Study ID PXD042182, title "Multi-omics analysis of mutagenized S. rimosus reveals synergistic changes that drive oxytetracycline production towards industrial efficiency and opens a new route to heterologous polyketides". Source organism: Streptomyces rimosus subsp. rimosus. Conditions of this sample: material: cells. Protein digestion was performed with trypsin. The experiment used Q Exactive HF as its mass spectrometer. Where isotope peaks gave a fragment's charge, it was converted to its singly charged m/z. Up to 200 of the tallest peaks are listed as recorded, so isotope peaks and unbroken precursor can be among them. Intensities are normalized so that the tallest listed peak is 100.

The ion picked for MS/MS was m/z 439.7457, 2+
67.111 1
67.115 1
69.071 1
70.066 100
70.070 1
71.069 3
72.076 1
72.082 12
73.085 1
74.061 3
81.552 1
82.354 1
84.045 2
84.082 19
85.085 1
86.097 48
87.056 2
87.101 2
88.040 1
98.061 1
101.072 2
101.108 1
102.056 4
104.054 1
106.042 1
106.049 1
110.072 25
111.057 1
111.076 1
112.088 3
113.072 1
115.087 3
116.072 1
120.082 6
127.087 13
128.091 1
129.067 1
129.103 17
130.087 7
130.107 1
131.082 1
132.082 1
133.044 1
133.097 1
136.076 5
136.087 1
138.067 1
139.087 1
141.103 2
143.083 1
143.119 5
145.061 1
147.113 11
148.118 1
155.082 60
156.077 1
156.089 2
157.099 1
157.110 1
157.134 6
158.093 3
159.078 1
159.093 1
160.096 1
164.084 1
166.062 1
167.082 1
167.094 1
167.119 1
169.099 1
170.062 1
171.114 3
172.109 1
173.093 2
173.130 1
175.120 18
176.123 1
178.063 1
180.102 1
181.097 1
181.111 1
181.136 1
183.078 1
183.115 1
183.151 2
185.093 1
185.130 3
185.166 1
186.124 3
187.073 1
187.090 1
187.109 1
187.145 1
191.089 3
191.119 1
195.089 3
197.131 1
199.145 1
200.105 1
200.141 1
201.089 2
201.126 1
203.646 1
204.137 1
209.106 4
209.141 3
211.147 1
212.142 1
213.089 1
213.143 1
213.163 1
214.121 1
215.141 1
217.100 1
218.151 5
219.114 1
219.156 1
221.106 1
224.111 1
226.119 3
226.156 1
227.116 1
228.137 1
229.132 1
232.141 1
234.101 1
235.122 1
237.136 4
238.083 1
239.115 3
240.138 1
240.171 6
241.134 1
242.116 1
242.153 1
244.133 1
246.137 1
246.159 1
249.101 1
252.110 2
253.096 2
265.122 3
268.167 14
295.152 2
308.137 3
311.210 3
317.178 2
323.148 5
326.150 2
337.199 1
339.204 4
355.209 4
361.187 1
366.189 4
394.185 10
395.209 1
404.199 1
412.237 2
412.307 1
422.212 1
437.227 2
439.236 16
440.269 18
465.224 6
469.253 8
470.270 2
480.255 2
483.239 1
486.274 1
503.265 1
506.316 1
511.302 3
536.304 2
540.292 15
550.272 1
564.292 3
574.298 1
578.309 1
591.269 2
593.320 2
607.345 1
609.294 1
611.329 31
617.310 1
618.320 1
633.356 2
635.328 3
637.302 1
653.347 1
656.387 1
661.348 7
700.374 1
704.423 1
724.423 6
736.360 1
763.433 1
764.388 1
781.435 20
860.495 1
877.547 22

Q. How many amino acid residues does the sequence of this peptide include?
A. 10 residues.

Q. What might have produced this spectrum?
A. PGIAAGGHAK
Confidence: almost certain, 99%

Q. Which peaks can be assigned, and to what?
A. 70.066 [imm. P] | 71.069 [imm. P isotope] | 84.082 [imm. K-NH3] | 85.085 [imm. K-NH3 isotope] | 86.097 [imm. L/I] | 87.101 [imm. L/I isotope] | 101.072 [internal-AG-CO] | 101.108 [imm. K] | 110.072 [imm. H] | 111.076 [imm. H isotope] | 115.087 [internal-AA-CO] | 127.087 [a2] | 128.091 [a2 isotope] | 129.067 [internal-AG] | 129.103 [y1-H2O] | 130.087 [y1-NH3] | 130.107 [y1-H2O isotope] | 143.083 [internal-AA] | 143.119 [internal-GI-CO] | 147.113 [y1] | 148.118 [y1 isotope] | 155.082 [b2] | 157.134 [internal-IA-CO] | 167.094 [internal-GH-CO] | 171.114 [internal-GI] | 181.111 [internal-HA-CO] | 185.130 [internal-IA] | 195.089 [internal-GH] | 200.105 [internal-AAG] | 200.141 [y2-H2O] | 201.126 [y2-NH3] | 209.106 [internal-HA] | 218.151 [y2] | 219.156 [y2 isotope] | 240.171 [a3] | 242.153 [internal-GIA] | 252.110 [internal-GGH] | 268.167 [b3] | 311.210 [a4] | 323.148 [internal-AGGH] | 337.199 [y3-H2O] | 339.204 [b4] | 355.209 [y3] | 395.209 [y4-NH3] | 412.237 [y4] | 469.253 [y5] | 540.292 [y6] | 611.329 [y7] | 661.348 [b8] | 781.435 [y9]

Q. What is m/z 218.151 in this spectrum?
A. Ion y2 is the peak at m/z 218.151: the last 2 residues (AK), charge 1+.

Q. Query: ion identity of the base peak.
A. What appears at m/z 70.066 is imm. P, namely the immonium ion of proline.